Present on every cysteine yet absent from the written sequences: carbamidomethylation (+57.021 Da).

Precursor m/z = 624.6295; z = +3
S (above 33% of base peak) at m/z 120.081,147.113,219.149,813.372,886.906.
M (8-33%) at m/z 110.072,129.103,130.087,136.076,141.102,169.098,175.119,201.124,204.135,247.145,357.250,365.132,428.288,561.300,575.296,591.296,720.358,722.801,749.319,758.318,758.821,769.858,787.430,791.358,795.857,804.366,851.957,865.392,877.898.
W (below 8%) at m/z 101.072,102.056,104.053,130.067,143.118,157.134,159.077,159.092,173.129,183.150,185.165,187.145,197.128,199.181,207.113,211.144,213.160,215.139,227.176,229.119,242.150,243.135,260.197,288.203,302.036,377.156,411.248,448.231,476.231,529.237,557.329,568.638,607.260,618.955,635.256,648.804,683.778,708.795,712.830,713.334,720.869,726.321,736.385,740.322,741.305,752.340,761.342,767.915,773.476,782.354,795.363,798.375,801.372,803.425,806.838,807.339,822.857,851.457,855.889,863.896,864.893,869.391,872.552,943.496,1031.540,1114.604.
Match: VFSNGADLSGVTEEAPLK, carrying a calcium ion in place of two protons (+37.947 Da) at an undetermined site (high, 90%)
Neutral mass: 1870.867 Da
Ion assignments:
120.081  imm(F)
219.149  a2
813.372  y16^2+
886.906  y17^2+
147.113  y1
129.103  y1-H2O
357.250  y3
247.145  b2
804.366  y16-H2O^2+
130.087  y1-NH3
769.858  y15^2+
201.124  LS internal
877.898  y17-H2O^2+
141.102  AP-CO internal
428.288  y4
169.098  AP internal
102.056  imm(E)
260.197  y2
183.150  PL-CO internal
713.334  y14^2+ 13C
712.830  y14^2+
557.329  y5
173.129  LS-CO internal
211.144  PL internal
648.804  y12^2+
618.955  precursor-NH3^3+
761.342  y15-NH3^2+

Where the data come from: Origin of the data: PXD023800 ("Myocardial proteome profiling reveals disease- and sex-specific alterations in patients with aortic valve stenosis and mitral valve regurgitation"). Sample from Homo sapiens. The sample: run type: pooled QC; method: Q Exactive HF-X, label-free data-dependent acquisition, unfractionated. Cleaved with trypsin. For these spectra the fragmentation method was HCD.